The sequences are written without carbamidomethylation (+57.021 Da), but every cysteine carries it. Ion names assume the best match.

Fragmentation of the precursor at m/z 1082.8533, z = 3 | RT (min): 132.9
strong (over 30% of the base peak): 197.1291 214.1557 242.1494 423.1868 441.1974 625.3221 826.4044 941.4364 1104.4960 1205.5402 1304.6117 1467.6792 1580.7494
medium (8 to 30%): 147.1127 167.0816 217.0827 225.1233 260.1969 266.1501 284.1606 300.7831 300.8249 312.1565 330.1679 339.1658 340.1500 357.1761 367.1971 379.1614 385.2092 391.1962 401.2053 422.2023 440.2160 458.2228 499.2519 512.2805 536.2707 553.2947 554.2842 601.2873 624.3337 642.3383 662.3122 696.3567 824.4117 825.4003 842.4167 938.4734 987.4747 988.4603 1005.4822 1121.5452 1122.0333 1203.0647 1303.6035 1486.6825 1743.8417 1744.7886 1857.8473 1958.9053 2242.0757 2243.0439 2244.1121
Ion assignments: y1 +K = 147.1127 | y2 +I = 260.1969 | y4 +HD = 512.2805 | y7 +GQE = 826.4044 | y8 +N(+0.98) = 941.4364 | y9 +Y = 1104.4960 | y10 +T = 1205.5402 | y11 +V = 1304.6117 | y12 +Y = 1467.6792 | y13 +L = 1580.7494 | y14 +Y = 1743.8417 | y15 +N = 1857.8473 | y16 +T = 1958.9053 | y19 +PSV = 2242.0757 | y19^2+ = 1121.5452 | y20^2+ +Y = 1203.0647 | b2 +QI = 242.1494 | b3 +D = 357.1761 | b4 +T = 458.2228 | b6 +LA = 642.3383 | b8 +AE = 842.4167 | b9 +Y = 1005.4822 | y5-H2O^2+ = 312.1565 | b2-NH3 = 225.1233 | b3-H2O = 339.1658 | b3-NH3 = 340.1500 | b4-H2O = 440.2160 | b4-NH3 = 441.1974 | b5-H2O = 553.2947 | b5-NH3 = 554.2842 | b6-H2O = 624.3337 | b6-NH3 = 625.3221 | b7-NH3 = 696.3567 | b8-H2O = 824.4117 | b8-NH3 = 825.4003 | b9-H2O = 987.4747 | b9-NH3 = 988.4603 | b14-NH3 = 1486.6825 | a2 = 214.1557 | internal DT = 217.0827 | internal PSV-H2O = 266.1501 | internal PSV = 284.1606 | internal IDT = 330.1679 | internal TNY = 379.1614 | internal LAAE = 385.2092 | internal NYL = 391.1962 | internal DTLA = 401.2053 | internal PSVTN = 499.2519 | internal PSVTNY = 662.3122
Putative peptide: QIDTLAAEYPSVTNYLYVTYN(+0.98)GQEHDIK
Certainty: near certain, 99%
Modifications: deamidation on N21
Theoretical neutral mass: 3245.5405 Da
Intensity explained: 84%
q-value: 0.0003
Organism: Rattus norvegicus
Observed mass: 3245.538 Da
Residues whose order the peaks leave open: Q1-I2, L5-A6, A7-E8, P10-V12, G22-E24, H25-D26

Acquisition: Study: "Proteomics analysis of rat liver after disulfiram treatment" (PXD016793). The sample was prepared from Rattus norvegicus. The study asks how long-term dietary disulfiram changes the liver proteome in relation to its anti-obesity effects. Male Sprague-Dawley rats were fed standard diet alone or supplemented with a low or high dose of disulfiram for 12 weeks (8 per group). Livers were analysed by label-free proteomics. Recorded for this sample: strain: Sprague-Dawley; material: liver; treatment: disulfiram; dose: 100 mg/kg body weight; medium: standard diet; time: 12 weeks. Digested with trypsin. How were the spectra acquired? On Q Exactive, using HCD.